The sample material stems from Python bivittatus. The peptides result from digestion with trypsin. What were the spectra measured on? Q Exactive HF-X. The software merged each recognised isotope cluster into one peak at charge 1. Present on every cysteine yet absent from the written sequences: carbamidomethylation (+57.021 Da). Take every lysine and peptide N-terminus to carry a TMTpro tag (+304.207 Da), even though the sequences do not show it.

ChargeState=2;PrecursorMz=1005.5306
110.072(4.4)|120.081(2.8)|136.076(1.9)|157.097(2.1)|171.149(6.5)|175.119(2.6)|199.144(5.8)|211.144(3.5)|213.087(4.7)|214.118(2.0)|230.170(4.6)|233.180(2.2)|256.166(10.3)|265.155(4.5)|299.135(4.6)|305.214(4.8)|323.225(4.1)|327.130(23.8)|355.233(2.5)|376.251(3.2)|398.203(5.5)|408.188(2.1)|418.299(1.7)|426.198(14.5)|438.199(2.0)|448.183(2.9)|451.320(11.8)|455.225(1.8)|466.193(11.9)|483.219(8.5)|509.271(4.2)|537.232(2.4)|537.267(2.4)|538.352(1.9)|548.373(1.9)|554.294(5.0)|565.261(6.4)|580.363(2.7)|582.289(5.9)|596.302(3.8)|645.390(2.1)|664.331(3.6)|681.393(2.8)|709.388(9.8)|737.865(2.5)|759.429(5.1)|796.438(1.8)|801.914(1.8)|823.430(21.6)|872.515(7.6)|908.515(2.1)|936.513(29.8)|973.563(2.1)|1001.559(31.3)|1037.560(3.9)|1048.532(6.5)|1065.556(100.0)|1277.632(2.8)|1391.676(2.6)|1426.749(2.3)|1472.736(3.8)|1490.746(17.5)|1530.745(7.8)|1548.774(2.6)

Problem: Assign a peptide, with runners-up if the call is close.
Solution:
- GM(ox)SLNLEPDNVGVVVF - secure

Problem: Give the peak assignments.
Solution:
  120.081 Imm-F
  157.097 int VG
  171.149 int VV-CO
  199.144 int VV
  213.087 int PD
  214.118 int NV
  256.166 int VGV
  265.155 y2
  305.214 whole tag
  327.130 int PDN
  355.233 int VGVV
  426.198 int PDNV
  483.219 int PDNVG
  509.271 b2
  582.289 int PDNVGV
  596.302 b3
  645.390 b4-CH4SO
  681.393 a4
  709.388 b4
  759.429 b5-CH4SO
  823.430 b5
  872.515 b6-CH4SO
  908.515 a6
  936.513 b6
  1001.559 b7-CH4SO
  1037.560 a7
  1048.532 b7-NH3
  1065.556 b7
  1277.632 b9
  1391.676 b10
  1426.749 b11-CH4SO
  1472.736 b11-H2O
  1490.746 b11
  1530.745 b12-NH3

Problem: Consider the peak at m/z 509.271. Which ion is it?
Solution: The signal at m/z 509.271 corresponds to b2, namely the first 2 residues (GM), charge 1+.